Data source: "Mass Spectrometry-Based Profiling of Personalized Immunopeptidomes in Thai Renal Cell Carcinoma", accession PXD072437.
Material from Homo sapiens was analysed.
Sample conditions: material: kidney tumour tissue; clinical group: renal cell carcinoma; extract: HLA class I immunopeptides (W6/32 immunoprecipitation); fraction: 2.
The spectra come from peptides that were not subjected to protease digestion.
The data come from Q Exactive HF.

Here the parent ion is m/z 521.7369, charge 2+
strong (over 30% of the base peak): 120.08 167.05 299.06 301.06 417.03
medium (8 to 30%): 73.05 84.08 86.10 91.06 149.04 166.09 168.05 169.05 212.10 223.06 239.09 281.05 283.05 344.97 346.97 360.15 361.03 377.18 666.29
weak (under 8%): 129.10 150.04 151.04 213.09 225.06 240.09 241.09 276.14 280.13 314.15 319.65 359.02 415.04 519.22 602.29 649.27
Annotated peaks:
ion	m/z
Imm-F	120.08
y1	166.09
b5	666.29
y3	377.18
y3-NH3	360.15
Imm-K-NH3	84.08
y2	280.13
b2	276.14
b4	519.22
b5-NH3	649.27
b5-CH4SO	602.29
Peptide call: M(ox)KENFPNF
ID confidence: 99%
Precursor mass error: +0.3 ppm | Intensity explained: 22% | Bond coverage: 5 of 7 | Neutral mass: 1041.459 Da | Order not shown by the fragments: M1-K2, E3-N4